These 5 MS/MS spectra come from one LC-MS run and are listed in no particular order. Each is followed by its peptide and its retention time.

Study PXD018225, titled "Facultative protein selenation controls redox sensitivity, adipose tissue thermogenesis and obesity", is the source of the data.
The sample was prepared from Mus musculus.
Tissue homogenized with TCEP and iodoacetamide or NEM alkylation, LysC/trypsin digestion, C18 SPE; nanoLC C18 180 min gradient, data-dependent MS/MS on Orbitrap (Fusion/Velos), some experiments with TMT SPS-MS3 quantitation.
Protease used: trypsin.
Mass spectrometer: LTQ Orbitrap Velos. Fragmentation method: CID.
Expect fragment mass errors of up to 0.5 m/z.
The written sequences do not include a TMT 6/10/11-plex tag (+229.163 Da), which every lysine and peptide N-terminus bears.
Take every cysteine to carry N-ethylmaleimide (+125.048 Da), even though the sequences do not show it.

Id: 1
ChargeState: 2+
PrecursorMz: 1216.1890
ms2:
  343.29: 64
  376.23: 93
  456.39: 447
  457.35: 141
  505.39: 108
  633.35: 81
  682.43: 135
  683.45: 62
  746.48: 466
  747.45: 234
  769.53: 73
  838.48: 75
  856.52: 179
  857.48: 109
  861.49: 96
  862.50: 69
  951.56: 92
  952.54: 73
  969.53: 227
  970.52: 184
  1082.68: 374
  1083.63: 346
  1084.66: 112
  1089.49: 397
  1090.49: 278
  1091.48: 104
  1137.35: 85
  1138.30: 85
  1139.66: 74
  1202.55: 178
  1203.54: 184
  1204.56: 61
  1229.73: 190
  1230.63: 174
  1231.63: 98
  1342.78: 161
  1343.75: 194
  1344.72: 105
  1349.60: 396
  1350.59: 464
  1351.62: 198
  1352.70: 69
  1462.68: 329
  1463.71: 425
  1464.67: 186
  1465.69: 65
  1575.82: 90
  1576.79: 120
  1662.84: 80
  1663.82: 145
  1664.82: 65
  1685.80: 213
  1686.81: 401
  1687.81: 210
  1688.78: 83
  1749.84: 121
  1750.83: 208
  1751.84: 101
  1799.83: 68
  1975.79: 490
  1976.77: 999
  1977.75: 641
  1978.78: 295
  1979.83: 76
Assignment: ILPESSILFLCDLQEK, probability 99%
Peak labels:
1975.79  y14
746.48  y4
456.39  b2
1089.49  y6
1349.60  y8
1082.68  b8
1462.68  y9
1090.49  y6 iso1
747.45  y4 iso1
969.53  b7
1685.80  b12
1229.73  b9
856.52  b6
1202.55  y7
1230.63  b9 iso1
1342.78  b10
457.35  b2 iso1
682.43  b4
1749.84  y12
857.48  b6 iso1
505.39  y2
861.49  y5
376.23  y1
951.56  b7-H2O
1575.82  y10
633.35  y3
1662.84  y11
838.48  b6-H2O
769.53  b5
862.50  y5 iso1
343.29  b1
683.45  b4 iso1
tR = 147.6 min

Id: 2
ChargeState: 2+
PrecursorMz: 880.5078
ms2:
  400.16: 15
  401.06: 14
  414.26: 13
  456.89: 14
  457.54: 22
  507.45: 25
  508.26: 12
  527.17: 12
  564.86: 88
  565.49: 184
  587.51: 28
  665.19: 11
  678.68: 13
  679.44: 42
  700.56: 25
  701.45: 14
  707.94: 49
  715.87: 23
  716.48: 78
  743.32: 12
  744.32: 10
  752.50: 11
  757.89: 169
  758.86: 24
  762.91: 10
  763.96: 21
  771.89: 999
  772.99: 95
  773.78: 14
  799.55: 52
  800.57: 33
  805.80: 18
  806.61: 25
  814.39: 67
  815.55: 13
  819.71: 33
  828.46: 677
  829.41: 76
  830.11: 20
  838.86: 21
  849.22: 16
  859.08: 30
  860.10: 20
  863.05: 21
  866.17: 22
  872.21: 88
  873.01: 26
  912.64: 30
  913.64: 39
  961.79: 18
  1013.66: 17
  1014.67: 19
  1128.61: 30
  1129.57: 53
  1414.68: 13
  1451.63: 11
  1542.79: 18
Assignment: KIVITDCGQLS, probability 99%
Peak labels:
771.89  b9²⁺ or a3
828.46  b10²⁺
564.86  b6²⁺
799.55  b3
800.57  b3 iso1
1128.61  b6
912.64  b4
587.51  b1
507.45  b5²⁺
700.56  b2
701.45  b2 iso1
tR = 62.8 min

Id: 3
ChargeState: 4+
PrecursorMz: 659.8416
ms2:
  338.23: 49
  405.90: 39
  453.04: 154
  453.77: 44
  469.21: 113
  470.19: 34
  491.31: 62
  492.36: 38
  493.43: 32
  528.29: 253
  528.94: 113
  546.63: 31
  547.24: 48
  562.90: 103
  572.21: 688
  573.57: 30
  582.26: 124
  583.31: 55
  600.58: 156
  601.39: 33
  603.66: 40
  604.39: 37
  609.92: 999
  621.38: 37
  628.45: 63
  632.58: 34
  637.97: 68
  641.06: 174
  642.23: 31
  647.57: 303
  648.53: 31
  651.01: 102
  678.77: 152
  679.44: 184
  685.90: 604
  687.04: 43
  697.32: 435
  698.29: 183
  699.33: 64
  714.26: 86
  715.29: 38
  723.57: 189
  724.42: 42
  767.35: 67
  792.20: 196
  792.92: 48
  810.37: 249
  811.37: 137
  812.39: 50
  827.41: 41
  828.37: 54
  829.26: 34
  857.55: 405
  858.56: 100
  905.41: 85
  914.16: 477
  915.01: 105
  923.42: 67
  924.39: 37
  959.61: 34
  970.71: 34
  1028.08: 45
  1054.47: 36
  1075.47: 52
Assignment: MKEHQEDPEMLIDLMYR, probability 99%
Peak labels:
609.92  b11³⁺
572.21  b10³⁺
685.90  b13³⁺
914.16  b11²⁺
697.32  y5
857.55  b10²⁺
647.57  b12³⁺
810.37  y6
792.20  b9²⁺
723.57  b14³⁺
641.06  y10²⁺
678.77  b7²⁺
811.37  y6 iso1
582.26  y4
469.21  y3
923.42  y7
583.31  y4 iso1
338.23  y2
1028.08  b13²⁺
924.39  y7 iso1
1054.47  y8
470.19  y3 iso1
970.71  b12²⁺
tR = 68.9 min

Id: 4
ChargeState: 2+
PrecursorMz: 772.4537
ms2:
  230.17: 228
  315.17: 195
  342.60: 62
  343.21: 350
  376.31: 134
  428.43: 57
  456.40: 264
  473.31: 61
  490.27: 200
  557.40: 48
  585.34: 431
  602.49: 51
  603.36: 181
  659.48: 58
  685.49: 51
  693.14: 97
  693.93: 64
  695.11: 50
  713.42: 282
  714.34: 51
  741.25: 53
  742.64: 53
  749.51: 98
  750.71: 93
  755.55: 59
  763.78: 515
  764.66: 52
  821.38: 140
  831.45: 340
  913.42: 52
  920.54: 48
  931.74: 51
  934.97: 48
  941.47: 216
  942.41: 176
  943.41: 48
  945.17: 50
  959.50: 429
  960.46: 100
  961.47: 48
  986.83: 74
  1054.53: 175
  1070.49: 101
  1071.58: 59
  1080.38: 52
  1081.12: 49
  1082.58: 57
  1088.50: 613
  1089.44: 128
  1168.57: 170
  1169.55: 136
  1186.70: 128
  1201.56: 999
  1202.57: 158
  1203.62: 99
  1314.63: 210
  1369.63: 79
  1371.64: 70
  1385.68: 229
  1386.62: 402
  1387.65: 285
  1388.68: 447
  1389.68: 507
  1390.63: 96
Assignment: IIEQCLNK, probability 99%
Peak labels:
1201.56  y7
1088.50  y6
763.78  prec-H2O²⁺
585.34  b3
959.50  y5
343.21  b1
831.45  y4
713.42  b4
456.40  b2
941.47  b5
490.27  y2
315.17  a1
603.36  y3
1054.53  b6
1168.57  b7
1202.57  y7 iso1
1169.55  b7 iso1
376.31  y1
1089.44  y6 iso1
1070.49  y6-H2O
960.46  y5 iso1
473.31  y2-NH3
428.43  a2
913.42  a5
685.49  a4
714.34  b4 iso1
557.40  a3
tR = 59.8 min

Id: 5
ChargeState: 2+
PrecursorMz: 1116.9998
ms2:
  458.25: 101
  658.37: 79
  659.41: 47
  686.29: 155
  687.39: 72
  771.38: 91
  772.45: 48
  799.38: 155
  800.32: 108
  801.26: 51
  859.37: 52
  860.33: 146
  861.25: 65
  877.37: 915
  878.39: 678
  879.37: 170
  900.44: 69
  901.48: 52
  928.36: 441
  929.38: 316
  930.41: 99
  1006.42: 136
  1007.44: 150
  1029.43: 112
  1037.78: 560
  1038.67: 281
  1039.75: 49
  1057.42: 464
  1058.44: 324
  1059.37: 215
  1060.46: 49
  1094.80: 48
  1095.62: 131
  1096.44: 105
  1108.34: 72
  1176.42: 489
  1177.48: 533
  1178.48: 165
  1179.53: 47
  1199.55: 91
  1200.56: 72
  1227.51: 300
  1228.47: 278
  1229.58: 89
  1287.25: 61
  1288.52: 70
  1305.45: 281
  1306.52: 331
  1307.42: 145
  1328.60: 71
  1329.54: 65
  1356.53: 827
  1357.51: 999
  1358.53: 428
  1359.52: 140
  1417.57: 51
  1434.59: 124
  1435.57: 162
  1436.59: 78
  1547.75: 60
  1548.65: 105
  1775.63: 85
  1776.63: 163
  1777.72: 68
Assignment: CCLEEGLEPTCFER, probability 99%
Peak labels:
877.37  y6
1356.53  b8
1176.42  y9
1057.42  b5
928.36  b4
1058.44  b5 iso1
929.38  b4 iso1
1227.51  b7
1305.45  y10
1228.47  b7 iso1
1435.57  b9-H2O
686.29  b2
799.38  b3
860.33  y6-NH3
1006.42  y7
1434.59  y11
1029.43  a5
458.25  b1
771.38  a3
1199.55  a7
1775.63  y13
658.37  a2
687.39  b2 iso1
1328.60  a8
1288.52  y10-NH3
900.44  a4
861.25  y6-NH3 iso1
1547.75  y12
859.37  y6-H2O
1417.57  y11-NH3
tR = 102.6 min